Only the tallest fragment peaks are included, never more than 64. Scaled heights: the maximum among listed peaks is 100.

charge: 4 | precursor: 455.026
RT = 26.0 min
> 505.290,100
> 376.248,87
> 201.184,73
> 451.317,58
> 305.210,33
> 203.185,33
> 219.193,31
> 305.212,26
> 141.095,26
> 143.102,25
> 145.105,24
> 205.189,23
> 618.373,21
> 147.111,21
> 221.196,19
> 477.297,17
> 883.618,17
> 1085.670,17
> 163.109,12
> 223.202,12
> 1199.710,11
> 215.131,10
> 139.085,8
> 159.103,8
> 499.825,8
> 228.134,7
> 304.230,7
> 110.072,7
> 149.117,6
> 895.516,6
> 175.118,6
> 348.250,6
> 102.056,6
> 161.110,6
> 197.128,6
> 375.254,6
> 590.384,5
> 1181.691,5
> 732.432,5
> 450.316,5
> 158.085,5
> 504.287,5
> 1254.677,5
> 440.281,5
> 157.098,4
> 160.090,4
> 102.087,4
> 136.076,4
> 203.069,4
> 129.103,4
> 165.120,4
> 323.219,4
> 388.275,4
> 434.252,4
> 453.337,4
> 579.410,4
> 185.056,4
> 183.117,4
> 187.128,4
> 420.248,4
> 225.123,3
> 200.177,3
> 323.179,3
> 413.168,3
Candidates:
  (itraq8)-AELNSDK(itraq8)K(itraq8) - 99%
Mods: an iTRAQ 8-plex tag on the N-terminus, an iTRAQ 8-plex tag on K7 and an iTRAQ 8-plex tag on K8; Calculated mass: 1816.0822 Da; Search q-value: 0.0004; Protein match: AP-1 complex subunit beta-1 (AP1B1, Q10567); Position in protein: 20-27; Taxon: Homo sapiens; Observed mass: 1816.075 Da; Stretches of unproven order: none
Peak identities: 505.290 -> b2, 376.248 -> b1, 451.317 -> y1, 305.212 -> whole tag, 618.373 -> b3, 477.297 -> a2, 883.618 -> y2, 1085.670 -> y4, 1199.710 -> y5, 499.825 -> y3++, 348.250 -> a1, 102.056 -> immonium E, 590.384 -> a3, 1181.691 -> y5-H2O

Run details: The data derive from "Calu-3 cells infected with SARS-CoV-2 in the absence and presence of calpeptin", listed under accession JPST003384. Biological source: Homo sapiens. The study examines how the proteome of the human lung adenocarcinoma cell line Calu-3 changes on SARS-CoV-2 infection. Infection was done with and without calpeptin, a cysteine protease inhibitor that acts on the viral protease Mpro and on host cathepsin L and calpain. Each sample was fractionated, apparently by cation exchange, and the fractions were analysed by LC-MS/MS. Experimental condition: strain: Calu-3; material: cells. The sample was digested using trypsin. The instrument was TripleTOF 5600.